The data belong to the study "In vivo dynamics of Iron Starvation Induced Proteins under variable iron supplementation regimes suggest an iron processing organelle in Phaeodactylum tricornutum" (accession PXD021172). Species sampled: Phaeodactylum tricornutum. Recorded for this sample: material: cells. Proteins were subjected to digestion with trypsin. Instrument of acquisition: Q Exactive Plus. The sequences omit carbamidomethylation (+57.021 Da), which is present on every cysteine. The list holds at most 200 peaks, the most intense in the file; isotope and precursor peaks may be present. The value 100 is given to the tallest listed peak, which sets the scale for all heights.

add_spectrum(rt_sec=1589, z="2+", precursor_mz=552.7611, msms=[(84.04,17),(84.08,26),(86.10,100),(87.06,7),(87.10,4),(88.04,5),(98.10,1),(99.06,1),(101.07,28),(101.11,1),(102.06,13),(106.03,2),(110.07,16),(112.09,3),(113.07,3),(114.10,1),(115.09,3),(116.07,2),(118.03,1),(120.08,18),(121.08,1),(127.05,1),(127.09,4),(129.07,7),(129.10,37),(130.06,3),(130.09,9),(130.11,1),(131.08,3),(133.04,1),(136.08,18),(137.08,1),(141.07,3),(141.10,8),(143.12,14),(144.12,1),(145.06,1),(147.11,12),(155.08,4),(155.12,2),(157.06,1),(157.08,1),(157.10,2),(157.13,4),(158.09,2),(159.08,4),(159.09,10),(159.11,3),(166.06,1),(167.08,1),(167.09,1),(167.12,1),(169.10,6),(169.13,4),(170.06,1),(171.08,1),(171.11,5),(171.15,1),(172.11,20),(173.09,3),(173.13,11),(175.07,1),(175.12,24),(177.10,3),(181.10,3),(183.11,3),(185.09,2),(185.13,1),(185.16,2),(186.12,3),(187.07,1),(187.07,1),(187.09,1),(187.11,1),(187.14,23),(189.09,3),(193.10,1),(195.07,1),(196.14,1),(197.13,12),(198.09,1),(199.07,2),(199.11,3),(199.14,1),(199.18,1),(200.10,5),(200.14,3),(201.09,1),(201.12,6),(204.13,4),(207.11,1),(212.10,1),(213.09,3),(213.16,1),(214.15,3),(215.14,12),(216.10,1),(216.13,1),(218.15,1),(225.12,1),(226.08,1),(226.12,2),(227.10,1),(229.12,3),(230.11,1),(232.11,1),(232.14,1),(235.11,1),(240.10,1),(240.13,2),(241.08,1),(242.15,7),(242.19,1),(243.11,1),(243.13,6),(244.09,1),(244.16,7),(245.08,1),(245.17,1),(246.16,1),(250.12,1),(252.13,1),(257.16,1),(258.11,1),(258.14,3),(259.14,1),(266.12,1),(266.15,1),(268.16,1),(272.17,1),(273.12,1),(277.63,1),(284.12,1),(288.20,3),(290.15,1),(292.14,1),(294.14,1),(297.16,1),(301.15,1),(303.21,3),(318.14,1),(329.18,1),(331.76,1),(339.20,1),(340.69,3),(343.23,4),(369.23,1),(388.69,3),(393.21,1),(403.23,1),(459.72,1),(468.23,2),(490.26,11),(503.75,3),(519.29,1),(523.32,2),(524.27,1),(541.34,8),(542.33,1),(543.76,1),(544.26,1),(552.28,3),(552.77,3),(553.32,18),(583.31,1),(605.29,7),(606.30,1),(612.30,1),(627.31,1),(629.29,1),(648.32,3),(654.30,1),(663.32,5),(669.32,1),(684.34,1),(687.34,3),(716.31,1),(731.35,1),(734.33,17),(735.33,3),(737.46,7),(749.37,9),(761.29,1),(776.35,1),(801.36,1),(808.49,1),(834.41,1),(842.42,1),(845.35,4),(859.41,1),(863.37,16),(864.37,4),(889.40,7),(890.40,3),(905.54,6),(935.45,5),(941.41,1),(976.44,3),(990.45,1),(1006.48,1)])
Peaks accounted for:
| m/z | ion |
|---|---|
| 175.12 | y1 |
| 290.15 | y2 |
| 403.23 | y3 |
| 490.26 | y4 |
| 605.29 | y5 |
| 734.33 | y6 |
| 863.37 | y7 |
| 976.44 | y8 |
| 129.07 | b2 |
| 242.15 | b3 |
| 158.09 | y1-NH3 |
| 273.12 | y2-NH3 |
| 294.14 | y5-H2O++ |
| 716.31 | y6-H2O |
| 845.35 | y7-H2O |
| 101.07 | a2 |
| 214.15 | a3 |
| 543.76 | precursor-H2O++ |
| 84.04 | immonium E-H2O |
| 86.10 | immonium L/I |
| 88.04 | immonium D |
| 102.06 | immonium E |
| 112.09 | immonium R-NH3 |
| 87.10 | immonium L/I isotope |
| 544.26 | precursor-H2O++ isotope |
| 606.30 | y5 isotope |
| 735.33 | y6 isotope |
| 864.37 | y7 isotope |
ID: GALEEDSLDR
ID confidence: firm
Mods: none
Calculated monoisotopic mass: 1103.5095 Da
Precursor error: -1.7 ppm
Share of listed intensity explained: 33%
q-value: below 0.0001
Protein match: LSM12 anticodon-binding domain-containing protein (PTTT1_LOCUS2891, A0A8J9T4W1)
Order not fixed by the main ion series: G1-A2